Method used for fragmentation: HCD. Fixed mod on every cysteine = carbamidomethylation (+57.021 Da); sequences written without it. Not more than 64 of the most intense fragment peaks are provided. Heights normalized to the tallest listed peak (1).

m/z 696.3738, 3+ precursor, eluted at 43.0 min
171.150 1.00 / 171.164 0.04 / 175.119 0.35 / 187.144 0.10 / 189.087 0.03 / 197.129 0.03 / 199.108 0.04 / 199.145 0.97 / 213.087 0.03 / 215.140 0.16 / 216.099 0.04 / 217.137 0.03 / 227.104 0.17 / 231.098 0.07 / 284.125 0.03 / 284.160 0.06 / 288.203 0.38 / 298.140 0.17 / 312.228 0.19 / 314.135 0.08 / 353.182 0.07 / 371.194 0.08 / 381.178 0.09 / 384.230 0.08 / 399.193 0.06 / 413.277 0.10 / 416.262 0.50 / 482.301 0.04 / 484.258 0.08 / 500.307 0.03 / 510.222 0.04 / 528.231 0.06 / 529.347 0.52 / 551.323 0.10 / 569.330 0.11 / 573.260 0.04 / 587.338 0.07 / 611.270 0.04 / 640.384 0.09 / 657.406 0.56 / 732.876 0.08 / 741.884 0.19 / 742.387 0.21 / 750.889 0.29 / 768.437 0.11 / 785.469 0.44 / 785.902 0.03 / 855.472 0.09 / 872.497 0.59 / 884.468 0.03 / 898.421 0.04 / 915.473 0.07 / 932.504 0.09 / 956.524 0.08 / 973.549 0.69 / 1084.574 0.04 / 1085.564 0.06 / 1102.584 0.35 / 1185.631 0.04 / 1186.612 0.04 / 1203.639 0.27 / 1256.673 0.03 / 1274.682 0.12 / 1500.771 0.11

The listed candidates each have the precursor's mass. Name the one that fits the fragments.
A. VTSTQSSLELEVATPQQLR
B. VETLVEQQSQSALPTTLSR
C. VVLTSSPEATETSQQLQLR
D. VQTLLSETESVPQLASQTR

Final answer: C, VVLTSSPEATETSQQLQLR.

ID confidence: 0.99
What each peak is: 171.150: a2; 175.119: y1; 187.144: int. LT-CO; 189.087: int. TS; 197.129: int. LT-H2O; 199.108: int. PE-CO; 199.145: b2; 213.087: int. TE-H2O; 215.140: int. LT; 216.099: int. SQ; 227.104: int. PE; 231.098: int. TE; 288.203: y2; 298.140: int. PEA; 312.228: b3; 314.135: int. SPE; 413.277: b4; 416.262: y3; 482.301: b5-H2O; 500.307: b5; 528.231: int. PEATE; 529.347: y4; 569.330: b6-H2O; 587.338: b6; 640.384: y5-NH3; 657.406: y5; 741.884: y13-H2O++; 742.387: y13-H2O++ M+1; 750.889: y13++; 768.437: y6-NH3; 785.469: y6; 855.472: y7-NH3; 872.497: y7; 884.468: b9; 956.524: y8-NH3; 973.549: y8; 1084.574: y9-H2O; 1085.564: y9-NH3; 1102.584: y9; 1185.631: y10-H2O; 1186.612: y10-NH3; 1203.639: y10; 1256.673: y11-H2O; 1274.682: y11; 1500.771: y13